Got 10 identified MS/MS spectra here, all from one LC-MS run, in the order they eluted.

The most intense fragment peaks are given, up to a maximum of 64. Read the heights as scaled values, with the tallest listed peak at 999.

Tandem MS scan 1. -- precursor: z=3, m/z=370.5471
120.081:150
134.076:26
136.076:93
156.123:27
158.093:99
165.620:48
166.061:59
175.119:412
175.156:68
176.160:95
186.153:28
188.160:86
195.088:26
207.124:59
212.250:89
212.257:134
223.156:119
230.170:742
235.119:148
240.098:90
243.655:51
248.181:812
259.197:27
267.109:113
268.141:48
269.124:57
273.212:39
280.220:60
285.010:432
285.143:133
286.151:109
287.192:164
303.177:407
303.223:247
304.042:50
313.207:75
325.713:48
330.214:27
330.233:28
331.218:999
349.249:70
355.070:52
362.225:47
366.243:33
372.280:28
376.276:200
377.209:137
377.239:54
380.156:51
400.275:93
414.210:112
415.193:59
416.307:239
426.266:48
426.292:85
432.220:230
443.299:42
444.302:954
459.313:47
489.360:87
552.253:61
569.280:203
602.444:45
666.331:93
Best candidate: [TMT6plex]-TLPHEQR, 0.99
Modifications: a TMT 6/10/11-plex tag on the N-terminus | Theoretical neutral mass: 1108.6192 Da | Intensity explained: 57% | Cleavages seen: 6 of 6
Fragment assignments:
ion	m/z
y1-17	158.093
y1	175.119
PH-28 internal	207.124
cleaved tag	230.170
PH internal	235.119
HE internal	267.109
y4^2+	285.143
y2-17	286.151
y2	303.177
a1	303.223
b1	331.218
y3-18	414.210
y3-17	415.193
a2	416.307
b2-18	426.292
y3	432.220
b2	444.302
y4-17	552.253
y4	569.280
y5	666.331

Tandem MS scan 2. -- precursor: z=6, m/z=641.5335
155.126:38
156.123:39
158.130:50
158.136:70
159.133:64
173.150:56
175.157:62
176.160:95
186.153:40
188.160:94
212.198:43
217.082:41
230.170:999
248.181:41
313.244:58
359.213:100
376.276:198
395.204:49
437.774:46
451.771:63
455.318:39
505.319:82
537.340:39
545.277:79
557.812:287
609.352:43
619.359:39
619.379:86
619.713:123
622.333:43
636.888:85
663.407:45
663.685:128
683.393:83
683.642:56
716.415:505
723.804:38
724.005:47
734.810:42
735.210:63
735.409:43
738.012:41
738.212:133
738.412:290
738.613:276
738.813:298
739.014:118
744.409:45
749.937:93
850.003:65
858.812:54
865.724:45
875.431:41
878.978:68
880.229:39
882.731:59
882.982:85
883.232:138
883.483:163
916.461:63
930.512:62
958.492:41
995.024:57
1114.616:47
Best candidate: [TMT6plex]-EGEK[TMT6plex]PDEK[TMT6plex]ESGDK[TMT6plex]PEAQK[TMT6plex]PNEK[TMT6plex], 0.99
Modifications: a TMT 6/10/11-plex tag on the N-terminus, a TMT 6/10/11-plex tag on K4, a TMT 6/10/11-plex tag on K8, a TMT 6/10/11-plex tag on K13, a TMT 6/10/11-plex tag on K18 and a TMT 6/10/11-plex tag on K22 | Theoretical neutral mass: 3843.1443 Da | Intensity explained: 47% | Cleavages seen: 13 of 21
Fragment assignments:
ion	m/z
cleaved tag	230.170
b1	359.213
y1	376.276
b4^2+	451.771
y2	505.319
y5^2+	537.340
b3	545.277
b6^2+	557.812
y3	619.359
y10^3+	619.379
y10^3+ M+1	619.713
b7^2+	622.333
y7^2+	636.888
b12^3+	663.685
y4	716.415
y9^2+	749.937
b12^2+	995.024
b6	1114.616

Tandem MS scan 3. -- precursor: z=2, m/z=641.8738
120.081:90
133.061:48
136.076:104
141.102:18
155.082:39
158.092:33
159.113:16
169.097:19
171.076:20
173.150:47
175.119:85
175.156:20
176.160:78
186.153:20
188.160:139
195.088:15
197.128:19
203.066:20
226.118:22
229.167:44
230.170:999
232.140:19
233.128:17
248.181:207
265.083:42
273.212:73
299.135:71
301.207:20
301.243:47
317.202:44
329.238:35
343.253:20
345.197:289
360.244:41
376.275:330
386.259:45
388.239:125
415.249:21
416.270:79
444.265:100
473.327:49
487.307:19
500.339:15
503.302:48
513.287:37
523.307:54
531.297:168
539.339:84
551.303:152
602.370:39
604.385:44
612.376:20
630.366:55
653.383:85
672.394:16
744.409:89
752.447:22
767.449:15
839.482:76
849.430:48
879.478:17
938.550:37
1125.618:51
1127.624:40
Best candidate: [TMT6plex]-DVSVNYK[TMT6plex], 0.99
Modifications: a TMT 6/10/11-plex tag on the N-terminus and a TMT 6/10/11-plex tag on K7 | Theoretical neutral mass: 1281.7334 Da | Intensity explained: 56% | Cleavages seen: 6 of 6
Fragment assignments:
ion	m/z
imm Y	136.076
cleaved tag	230.170
a1	317.202
b1	345.197
y1	376.275
a2	416.270
b2	444.265
a3	503.302
b3-18	513.287
b3	531.297
y2	539.339
a4	602.370
b4	630.366
y3	653.383
b5	744.409
y4	752.447
y5	839.482
y6	938.550

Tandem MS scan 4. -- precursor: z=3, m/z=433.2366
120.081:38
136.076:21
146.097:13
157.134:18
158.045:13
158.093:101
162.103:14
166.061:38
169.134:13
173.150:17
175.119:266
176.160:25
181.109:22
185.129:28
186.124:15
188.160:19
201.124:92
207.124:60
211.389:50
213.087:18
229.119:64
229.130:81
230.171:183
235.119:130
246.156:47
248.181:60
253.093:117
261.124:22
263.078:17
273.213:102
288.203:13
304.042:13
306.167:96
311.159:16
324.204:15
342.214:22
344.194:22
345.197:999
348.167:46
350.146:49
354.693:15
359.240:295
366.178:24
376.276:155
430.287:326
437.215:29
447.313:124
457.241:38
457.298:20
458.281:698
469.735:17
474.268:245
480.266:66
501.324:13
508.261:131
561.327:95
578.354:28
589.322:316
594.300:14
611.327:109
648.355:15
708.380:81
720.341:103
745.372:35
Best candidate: [TMT6plex]-DLMPHDLAR with an M+1 precursor, 0.90 or [TMT6plex]-DYPDMAK[TMT6plex], 0.05
The fragments do not clearly separate these candidates.
Modifications: a TMT 6/10/11-plex tag on the N-terminus | Theoretical neutral mass: 1295.6859 Da | Intensity explained: 78% | Cleavages seen: 8 of 8
Fragment assignments (top candidate):
ion	m/z
LA-28 internal	157.134
y1-17	158.093
y1	175.119
LA internal	185.129
DL-28 internal	201.124
PH-28 internal	207.124
DL internal	229.119
y2-17	229.130
cleaved tag	230.171
PH internal	235.119
y2	246.156
HD internal	253.093
y5^2+	306.167
y3-17	342.214
b1	345.197
PHD internal	350.146
y6^2+	354.693
y3	359.240
HDL internal	366.178
a2	430.287
HDLA internal	437.215
y4-17	457.241
b2	458.281
b6^2+	469.735
y4	474.268
a3	561.327
b3	589.322
y5-17	594.300
y5	611.327
y6	708.380

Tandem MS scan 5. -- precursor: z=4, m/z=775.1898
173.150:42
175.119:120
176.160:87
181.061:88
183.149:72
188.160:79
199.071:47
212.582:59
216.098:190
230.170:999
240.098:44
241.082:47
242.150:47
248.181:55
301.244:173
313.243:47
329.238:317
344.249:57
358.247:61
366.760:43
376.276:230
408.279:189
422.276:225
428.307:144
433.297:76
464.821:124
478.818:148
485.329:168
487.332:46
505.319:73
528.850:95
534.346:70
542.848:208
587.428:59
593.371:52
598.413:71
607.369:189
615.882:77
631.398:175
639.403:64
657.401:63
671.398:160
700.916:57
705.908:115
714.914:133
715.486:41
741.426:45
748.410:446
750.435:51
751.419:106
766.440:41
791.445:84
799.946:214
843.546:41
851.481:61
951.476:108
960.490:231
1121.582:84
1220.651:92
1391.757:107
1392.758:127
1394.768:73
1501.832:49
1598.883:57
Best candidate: [TMT6plex]-K[TMT6plex]QQLQEQSAPPSK[TMT6plex]PDGQLQFR, 0.99
Modifications: a TMT 6/10/11-plex tag on the N-terminus, a TMT 6/10/11-plex tag on K1 and a TMT 6/10/11-plex tag on K13 | Theoretical neutral mass: 3096.7289 Da | Intensity explained: 49% | Cleavages seen: 13 of 20
Fragment assignments:
ion	m/z
y1	175.119
cleaved tag	230.170
b2^2+	358.247
b3^2+	422.276
b4^2+	478.818
b5^2+	542.848
b1	587.428
b6^2+	607.369
PPSK[TMT6plex] internal	639.403
b7^2+	671.398
b8-18^2+	705.908
b8^2+	714.914
b2	715.486
b9-18^2+	741.426
y6	748.410
b9^2+	750.435
y11^2+	751.419
y12^2+	799.946
b3	843.546
PPSK[TMT6plex]PD internal	851.481
y8	960.490
y11	1501.832
y12	1598.883

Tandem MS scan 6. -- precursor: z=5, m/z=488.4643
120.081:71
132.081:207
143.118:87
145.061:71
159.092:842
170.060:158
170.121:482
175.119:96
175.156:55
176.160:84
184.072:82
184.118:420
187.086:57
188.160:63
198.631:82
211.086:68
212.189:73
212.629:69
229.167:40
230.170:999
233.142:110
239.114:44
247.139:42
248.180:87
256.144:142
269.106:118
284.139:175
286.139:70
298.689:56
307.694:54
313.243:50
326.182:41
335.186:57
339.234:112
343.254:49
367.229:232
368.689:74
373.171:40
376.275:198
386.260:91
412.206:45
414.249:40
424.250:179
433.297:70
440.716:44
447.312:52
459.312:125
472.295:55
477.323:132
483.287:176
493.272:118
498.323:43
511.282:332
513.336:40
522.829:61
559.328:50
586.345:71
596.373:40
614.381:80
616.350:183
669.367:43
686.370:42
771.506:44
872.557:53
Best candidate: [TMT6plex]-HGSWGSGLNM[Oxidation]HTK[TMT6plex]PWIR, 0.90
Modifications: a TMT 6/10/11-plex tag on the N-terminus, oxidation on M10 and a TMT 6/10/11-plex tag on K13 | Theoretical neutral mass: 2437.2843 Da | Intensity explained: 49% | Cleavages seen: 4 of 16
Fragment assignments:
ion	m/z
imm W	159.092
y1	175.119
b1^2+	184.118
b2^2+	212.629
cleaved tag	230.170
b3-18^2+	247.139
b3^2+	256.144
a1	339.234
b1	367.229
b5-18^2+	368.689
b6-18^2+	412.206
b2	424.250
b7-18^2+	440.716
a3	483.287
b3-18	493.272
b3	511.282
HTK[TMT6plex] internal	596.373

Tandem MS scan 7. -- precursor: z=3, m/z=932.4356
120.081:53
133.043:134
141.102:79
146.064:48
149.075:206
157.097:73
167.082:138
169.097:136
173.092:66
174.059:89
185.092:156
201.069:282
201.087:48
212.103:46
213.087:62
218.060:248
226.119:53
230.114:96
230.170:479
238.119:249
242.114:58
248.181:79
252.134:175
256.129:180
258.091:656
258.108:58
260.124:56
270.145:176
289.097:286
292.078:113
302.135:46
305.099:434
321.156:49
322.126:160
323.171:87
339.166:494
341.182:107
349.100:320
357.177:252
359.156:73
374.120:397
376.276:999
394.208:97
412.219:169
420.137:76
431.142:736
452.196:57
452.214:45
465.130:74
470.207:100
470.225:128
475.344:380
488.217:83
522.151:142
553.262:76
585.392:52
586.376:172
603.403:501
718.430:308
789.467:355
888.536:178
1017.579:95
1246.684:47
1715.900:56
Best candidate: [Acetyl]-MMC[Carbamidomethyl]GAPSATMPATAETQEVADQVK[TMT6plex], 0.99
Modifications: acetylation on the N-terminus, carbamidomethylation on C3 and a TMT 6/10/11-plex tag on K24 | Theoretical neutral mass: 2794.2849 Da | Intensity explained: 62% | Cleavages seen: 13 of 23
Fragment assignments:
ion	m/z
imm C(cam)	133.043
a1	146.064
b1	174.059
GAP internal	226.119
cleaved tag	230.170
APS-18 internal	238.119
SAT-18 internal	242.114
PAT-18 internal	252.134
APS internal	256.129
SAT internal	260.124
PAT internal	270.145
C[Carbamidomethyl]GA internal	289.097
TAE internal	302.135
b2	305.099
QEV-18 internal	339.166
PATA internal	341.182
MC[Carbamidomethyl]G internal	349.100
QEV internal	357.177
ETQ internal	359.156
y1	376.276
MC[Carbamidomethyl]GA internal	420.137
b3	465.130
PATAE internal	470.225
y2	475.344
PSATM internal	488.217
b4	522.151
y3-18	585.392
y3-17	586.376
y3	603.403
y4	718.430
y5	789.467
y6	888.536
y7	1017.579
y9	1246.684
y14	1715.900

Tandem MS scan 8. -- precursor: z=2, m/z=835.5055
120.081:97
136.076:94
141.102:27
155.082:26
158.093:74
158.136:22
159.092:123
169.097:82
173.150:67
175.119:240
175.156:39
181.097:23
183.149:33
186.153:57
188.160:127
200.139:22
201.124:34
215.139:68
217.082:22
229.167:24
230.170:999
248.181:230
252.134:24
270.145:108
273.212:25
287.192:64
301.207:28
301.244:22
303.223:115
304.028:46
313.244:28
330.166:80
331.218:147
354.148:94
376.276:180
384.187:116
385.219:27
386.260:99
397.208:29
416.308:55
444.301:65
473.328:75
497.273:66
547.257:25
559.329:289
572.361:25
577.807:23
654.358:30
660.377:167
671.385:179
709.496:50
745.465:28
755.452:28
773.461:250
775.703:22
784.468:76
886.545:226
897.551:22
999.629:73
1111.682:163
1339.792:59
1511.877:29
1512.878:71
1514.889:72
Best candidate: [TMT6plex]-TLDTLLLPTANIR, 0.99
Modifications: a TMT 6/10/11-plex tag on the N-terminus | Theoretical neutral mass: 1668.9977 Da | Intensity explained: 63% | Cleavages seen: 8 of 12
Fragment assignments:
ion	m/z
y1-17	158.093
y1	175.119
cleaved tag	230.170
PTA-18 internal	252.134
PTA internal	270.145
a1	303.223
LDT internal	330.166
b1	331.218
PTAN internal	384.187
y3-17	385.219
a2	416.308
b2	444.301
PTANI internal	497.273
b3	559.329
y6-17	654.358
b4	660.377
y6	671.385
a5	745.465
b5-18	755.452
b5	773.461
y7	784.468
b6	886.545
y8	897.551
b7	999.629
y10	1111.682
y12	1339.792

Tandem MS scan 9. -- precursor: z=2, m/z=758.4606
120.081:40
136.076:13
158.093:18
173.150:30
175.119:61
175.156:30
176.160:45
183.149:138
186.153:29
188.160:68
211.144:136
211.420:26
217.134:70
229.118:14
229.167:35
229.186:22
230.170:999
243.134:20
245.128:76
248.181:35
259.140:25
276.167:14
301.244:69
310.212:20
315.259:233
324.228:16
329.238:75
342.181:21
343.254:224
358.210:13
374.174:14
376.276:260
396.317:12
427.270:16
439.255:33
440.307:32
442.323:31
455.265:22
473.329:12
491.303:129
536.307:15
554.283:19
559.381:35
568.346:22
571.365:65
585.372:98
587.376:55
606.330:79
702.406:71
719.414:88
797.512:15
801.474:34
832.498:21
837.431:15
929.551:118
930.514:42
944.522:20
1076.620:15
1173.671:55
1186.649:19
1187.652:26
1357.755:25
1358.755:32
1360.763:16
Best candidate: [TMT6plex]-LPFPIIDDK[TMT6plex], 0.99
Modifications: a TMT 6/10/11-plex tag on the N-terminus and a TMT 6/10/11-plex tag on K9 | Theoretical neutral mass: 1514.9114 Da | Intensity explained: 61% | Cleavages seen: 8 of 8
Fragment assignments:
ion	m/z
imm F	120.081
cleaved tag	230.170
a1	315.259
PII internal	324.228
PFP internal	342.181
b1	343.254
FPI internal	358.210
y1	376.276
PIID internal	439.255
b2	440.307
PFPI internal	455.265
y2	491.303
PIIDD internal	554.283
a3	559.381
PFPII internal	568.346
b3	587.376
y3	606.330
y4	719.414
b5	797.512
y5	832.498
y6	929.551
y7	1076.620
y8	1173.671
Another precursor seems to contribute: [TMT6plex]-VLEMVEPLVTR, 2+, precursor 757.94. Ions: y1 175.119, y2 276.167, b2 442.323, b3 571.365, y5 585.372, b4 702.406, b5 801.474, b6 930.514, y8 944.522, y10 1186.649

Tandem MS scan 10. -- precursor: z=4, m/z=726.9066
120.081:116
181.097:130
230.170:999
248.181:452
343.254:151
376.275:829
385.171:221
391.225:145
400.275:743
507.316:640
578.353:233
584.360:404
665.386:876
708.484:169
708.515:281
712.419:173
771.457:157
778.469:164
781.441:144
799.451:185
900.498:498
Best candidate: [TMT6plex]-LGPSQSTPTGESVISITELISAMK[TMT6plex], 0.90
Modifications: a TMT 6/10/11-plex tag on the N-terminus and a TMT 6/10/11-plex tag on K24 | Theoretical neutral mass: 2903.5931 Da | Intensity explained: 83% | Cleavages seen: 11 of 23
Fragment assignments:
ion	m/z
cleaved tag	230.170
b1	343.254
y1	376.275
PTGE internal	385.171
b2	400.275
y2	507.316
y3	578.353
b4	584.360
y4	665.386
b5	712.419
a6	771.457
y5	778.469
b6-18	781.441
b6	799.451
b7	900.498

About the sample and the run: organism=Mus musculus. Sample conditions: material: liver. Cleavage enzyme: trypsin. Spectra from Q Exactive HF.